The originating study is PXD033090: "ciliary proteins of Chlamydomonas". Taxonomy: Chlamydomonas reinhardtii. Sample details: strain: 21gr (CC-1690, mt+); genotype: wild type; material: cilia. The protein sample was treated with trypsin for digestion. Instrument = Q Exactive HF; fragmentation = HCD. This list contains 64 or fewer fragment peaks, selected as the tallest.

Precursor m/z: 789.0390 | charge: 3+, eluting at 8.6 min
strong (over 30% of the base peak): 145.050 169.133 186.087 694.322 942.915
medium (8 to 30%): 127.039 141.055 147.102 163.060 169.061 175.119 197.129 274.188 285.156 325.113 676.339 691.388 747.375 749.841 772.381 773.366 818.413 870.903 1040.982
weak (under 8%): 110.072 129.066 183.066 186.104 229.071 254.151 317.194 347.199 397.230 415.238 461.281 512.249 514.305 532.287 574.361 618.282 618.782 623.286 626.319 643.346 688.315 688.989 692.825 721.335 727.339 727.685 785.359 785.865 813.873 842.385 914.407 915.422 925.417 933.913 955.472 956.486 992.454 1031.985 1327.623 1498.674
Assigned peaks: 186.087 is b2, 747.375 is y9, 749.841 is y20^2+, 818.413 is y10, 169.061 is b2-17, 676.339 is y8, 175.119 is y1, 721.335 is y19^2+, 813.873 is y22^2+, 692.825 is y18^2+, 110.072 is imm(H), 955.472 is y11, 785.865 is y21^2+ M+1, 1498.674 is y20, 532.287 is y6, 1327.623 is y17, 186.104 is y4-17^2+, 317.194 is y3, 785.359 is y21^2+
Assignment: GQLPAGSGAGAGGGGGGGSGHAAGSGSAAAR (confidence 90%)
Elemental formula: C92H149N37O37; Explained intensity: 36%; Protein: Uncharacterized protein (CHLRE_11g467950v5, A0A2K3D829); Measured neutral mass: 2364.095 Da; Stretches of unproven order: G1-Q2, L3-A9, G15-G20, G24-S25, G26-A28